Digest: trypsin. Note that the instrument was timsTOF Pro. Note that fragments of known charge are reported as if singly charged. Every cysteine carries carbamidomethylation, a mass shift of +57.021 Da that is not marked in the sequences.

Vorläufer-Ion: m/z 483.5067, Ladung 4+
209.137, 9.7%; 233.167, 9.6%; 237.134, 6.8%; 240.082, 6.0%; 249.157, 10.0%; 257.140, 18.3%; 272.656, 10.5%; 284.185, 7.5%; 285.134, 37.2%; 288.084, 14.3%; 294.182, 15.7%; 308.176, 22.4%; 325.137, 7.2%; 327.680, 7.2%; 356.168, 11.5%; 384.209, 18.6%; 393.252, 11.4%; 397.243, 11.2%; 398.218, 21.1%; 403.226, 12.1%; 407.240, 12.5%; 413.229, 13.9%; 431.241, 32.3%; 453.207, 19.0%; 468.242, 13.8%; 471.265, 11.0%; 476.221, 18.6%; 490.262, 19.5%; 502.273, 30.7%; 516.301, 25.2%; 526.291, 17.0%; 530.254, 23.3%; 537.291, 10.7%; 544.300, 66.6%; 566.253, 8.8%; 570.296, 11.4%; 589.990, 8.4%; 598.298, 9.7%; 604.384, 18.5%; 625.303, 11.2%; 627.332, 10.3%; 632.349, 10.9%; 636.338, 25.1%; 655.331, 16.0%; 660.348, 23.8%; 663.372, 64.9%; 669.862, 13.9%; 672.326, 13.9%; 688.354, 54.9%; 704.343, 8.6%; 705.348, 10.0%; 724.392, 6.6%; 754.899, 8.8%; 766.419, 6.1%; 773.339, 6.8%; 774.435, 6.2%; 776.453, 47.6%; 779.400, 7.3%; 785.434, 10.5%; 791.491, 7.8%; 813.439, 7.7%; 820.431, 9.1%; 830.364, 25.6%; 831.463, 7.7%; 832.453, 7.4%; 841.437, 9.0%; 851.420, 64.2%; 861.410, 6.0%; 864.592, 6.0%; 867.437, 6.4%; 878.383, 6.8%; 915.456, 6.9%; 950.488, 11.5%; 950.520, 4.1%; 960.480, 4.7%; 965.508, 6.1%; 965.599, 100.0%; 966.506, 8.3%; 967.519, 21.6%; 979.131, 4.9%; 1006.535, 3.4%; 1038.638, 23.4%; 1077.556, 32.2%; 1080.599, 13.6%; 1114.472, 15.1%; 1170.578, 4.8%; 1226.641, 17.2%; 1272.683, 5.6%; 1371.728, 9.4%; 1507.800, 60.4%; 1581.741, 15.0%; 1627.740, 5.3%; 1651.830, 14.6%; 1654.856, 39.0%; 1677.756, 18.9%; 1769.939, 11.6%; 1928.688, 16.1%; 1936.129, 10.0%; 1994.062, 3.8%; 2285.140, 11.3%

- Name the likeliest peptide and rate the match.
  YLFHVLGHIYWAHFK [99%]

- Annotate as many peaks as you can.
  249.157 a2 | 294.182 y2 | 398.218 int. LFH | 407.240 int. HVLG | 413.229 y3-H2O | 431.241 y3 | 502.273 y4 | 589.990 y14+++ | 636.338 y10++ | 660.348 b5 | 688.354 y5 | 851.420 y6 | 967.519 b8 | 1080.599 b9 | 1507.800 y12 | 1654.856 y13

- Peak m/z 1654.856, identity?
  m/z 1654.856 is y13: the last 13 residues (FHVLGHIYWAHFK), charge 1+.

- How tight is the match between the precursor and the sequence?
  Using the theoretical m/z of 483.5083, one obtains an error of -3.4 ppm.

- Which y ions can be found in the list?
  y2, y3, y4, y5, y6, y10, y12, y13 and y14.

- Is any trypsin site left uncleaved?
  Zero.